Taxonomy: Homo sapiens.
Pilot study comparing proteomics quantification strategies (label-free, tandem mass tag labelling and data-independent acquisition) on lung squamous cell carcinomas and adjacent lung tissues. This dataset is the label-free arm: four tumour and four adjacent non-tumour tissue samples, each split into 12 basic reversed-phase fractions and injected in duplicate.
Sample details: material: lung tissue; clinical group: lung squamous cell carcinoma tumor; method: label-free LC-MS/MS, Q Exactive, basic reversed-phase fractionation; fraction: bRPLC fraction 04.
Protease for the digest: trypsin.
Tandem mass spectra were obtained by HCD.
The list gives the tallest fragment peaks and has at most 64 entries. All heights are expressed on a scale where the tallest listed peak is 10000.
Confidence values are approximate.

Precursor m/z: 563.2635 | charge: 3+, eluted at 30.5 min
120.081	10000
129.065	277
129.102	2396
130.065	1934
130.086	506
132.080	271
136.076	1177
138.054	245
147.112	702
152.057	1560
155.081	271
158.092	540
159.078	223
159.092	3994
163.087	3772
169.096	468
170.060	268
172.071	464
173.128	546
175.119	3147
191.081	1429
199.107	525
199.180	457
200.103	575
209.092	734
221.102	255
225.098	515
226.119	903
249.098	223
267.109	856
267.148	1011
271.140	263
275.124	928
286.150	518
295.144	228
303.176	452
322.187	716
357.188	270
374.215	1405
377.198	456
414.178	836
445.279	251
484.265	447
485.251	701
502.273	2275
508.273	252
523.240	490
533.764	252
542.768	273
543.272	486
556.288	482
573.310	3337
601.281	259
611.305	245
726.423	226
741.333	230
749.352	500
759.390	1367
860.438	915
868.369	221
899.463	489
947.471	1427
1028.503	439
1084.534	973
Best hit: [+43.0058]-FFEHHSTWAQAQR
Chance of being right: 99%
Modifications: carbamylation on the N-terminus; Elemental formula: C76H102N24O21; Monoisotopic mass: 1686.7651 Da; Bond coverage: 10 of 12; Observed mass: 1686.769 Da; Order not fixed by the main ion series: F2-H4
Marked peaks: 120.081 immonium F; 158.092 y1-NH3; 159.092 immonium W; 163.087 a1; 175.119 y1; 191.081 b1; 200.103 int AQ; 225.098 int HS; 249.098 int EH-H2O; 267.109 int EH; 271.140 int AQA; 275.124 int HH; 286.150 y2-NH3; 303.176 y2; 357.188 y3-NH3; 374.215 y3; 414.178 int FEH; 484.265 y4-H2O; 485.251 y4-NH3; 502.273 y4; 533.764 y9-H2O++; 542.768 y9++; 556.288 y5-NH3; 573.310 y5; 749.352 y12++; 759.390 y6; 860.438 y7; 947.471 y8; 1084.534 y9